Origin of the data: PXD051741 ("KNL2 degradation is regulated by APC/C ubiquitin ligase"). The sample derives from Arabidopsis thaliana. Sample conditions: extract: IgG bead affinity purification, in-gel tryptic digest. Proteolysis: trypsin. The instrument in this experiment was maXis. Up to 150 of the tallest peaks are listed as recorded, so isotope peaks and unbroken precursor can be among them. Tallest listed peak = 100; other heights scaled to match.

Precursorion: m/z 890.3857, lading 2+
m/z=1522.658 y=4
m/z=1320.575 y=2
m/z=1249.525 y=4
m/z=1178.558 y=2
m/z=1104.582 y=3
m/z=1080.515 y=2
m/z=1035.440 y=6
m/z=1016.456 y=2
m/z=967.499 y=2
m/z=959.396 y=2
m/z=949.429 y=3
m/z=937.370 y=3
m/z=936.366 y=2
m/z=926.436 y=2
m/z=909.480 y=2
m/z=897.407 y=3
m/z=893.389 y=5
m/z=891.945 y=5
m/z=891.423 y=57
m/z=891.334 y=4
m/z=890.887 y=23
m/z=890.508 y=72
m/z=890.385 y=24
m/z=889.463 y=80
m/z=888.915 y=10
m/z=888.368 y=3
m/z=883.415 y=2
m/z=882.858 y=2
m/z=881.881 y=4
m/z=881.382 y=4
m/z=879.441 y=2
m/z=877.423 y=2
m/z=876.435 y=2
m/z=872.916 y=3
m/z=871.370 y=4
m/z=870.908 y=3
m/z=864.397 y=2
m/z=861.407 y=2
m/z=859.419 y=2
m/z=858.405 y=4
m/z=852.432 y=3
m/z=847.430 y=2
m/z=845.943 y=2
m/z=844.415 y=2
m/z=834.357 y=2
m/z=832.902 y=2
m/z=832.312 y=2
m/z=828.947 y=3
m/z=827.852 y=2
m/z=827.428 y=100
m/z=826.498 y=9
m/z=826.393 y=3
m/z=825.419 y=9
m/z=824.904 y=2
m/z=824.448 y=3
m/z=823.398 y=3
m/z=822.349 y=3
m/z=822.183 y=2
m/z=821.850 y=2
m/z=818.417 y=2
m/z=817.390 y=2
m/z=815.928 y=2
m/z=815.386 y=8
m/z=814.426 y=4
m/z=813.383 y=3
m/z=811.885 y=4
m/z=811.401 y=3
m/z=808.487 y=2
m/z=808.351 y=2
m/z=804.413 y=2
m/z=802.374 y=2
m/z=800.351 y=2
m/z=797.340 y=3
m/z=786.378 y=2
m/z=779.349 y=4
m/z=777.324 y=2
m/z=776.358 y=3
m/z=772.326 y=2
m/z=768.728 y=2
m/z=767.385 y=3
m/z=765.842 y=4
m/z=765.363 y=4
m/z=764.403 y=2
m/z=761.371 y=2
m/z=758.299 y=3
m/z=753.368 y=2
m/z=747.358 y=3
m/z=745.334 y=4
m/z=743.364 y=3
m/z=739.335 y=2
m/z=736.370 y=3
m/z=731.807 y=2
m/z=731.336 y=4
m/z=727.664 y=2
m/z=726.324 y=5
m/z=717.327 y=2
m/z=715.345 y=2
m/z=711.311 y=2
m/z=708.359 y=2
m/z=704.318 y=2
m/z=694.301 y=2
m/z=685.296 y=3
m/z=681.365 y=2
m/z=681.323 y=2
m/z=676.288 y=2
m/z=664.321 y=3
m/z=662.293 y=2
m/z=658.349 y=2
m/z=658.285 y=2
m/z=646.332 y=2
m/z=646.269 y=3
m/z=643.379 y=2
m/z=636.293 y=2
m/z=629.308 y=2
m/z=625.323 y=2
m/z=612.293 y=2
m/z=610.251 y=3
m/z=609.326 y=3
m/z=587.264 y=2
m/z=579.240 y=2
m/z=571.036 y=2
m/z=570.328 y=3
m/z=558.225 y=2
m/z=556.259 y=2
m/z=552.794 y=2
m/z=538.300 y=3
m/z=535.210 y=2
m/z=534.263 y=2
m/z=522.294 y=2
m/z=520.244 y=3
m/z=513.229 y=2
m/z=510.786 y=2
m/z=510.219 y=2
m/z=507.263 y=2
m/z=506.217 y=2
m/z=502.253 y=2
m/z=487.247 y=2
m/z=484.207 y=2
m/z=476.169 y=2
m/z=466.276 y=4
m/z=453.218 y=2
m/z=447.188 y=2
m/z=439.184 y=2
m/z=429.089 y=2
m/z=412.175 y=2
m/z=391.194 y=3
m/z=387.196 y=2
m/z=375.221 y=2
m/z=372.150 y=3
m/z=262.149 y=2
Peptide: EKDSADVVDWEDSER
Confidence: very likely
Monoisotopic mass: 1778.7595 Da | Share of listed intensity explained: 13% | Neutral mass: 1778.757 Da | Order not fixed by the main ion series: E1-K2, D9-E11, S13-R15
Annotated peaks:
391.194 → y3
506.217 → y4
936.366 → y7
1035.440 → y8
1249.525 → y10
1320.575 → y11
704.318 → y12^2+
1522.658 → y13
646.269 → b6
745.334 → b7
844.415 → b8
513.229 → b5-H2O
826.393 → b8-H2O
881.382 → precursor-H2O^2+
890.385 → precursor^2+
881.881 → precursor-H2O^2+ iso1
890.887 → precursor^2+ iso1